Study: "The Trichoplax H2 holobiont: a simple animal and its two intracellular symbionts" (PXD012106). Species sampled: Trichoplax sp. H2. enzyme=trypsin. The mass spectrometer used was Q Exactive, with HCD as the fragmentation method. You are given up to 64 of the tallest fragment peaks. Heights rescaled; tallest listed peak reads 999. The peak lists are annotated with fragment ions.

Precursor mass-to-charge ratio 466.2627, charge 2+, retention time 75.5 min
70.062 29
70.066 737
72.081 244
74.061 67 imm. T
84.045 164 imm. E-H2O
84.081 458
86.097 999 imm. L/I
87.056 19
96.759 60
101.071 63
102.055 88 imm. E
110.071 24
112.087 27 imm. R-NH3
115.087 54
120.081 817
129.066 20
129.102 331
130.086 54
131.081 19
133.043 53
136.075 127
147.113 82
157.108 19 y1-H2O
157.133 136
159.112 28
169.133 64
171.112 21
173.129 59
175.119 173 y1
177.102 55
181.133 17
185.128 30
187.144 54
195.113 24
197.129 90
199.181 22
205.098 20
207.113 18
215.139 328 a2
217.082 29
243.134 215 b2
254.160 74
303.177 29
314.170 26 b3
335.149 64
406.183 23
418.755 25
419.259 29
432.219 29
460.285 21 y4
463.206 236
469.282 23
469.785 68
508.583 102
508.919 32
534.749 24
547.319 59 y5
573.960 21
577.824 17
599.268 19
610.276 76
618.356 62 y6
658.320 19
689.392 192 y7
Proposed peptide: LEAASTALR
Probability correct: 0.98
Molecular formula: C39H70N12O14 | Calculated mass: 930.5134 Da | Cleavages seen: 5 of 8 | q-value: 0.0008 | Protein: Coiled-coil domain-containing protein 170 (TRIADDRAFT_57212, B3RYT9)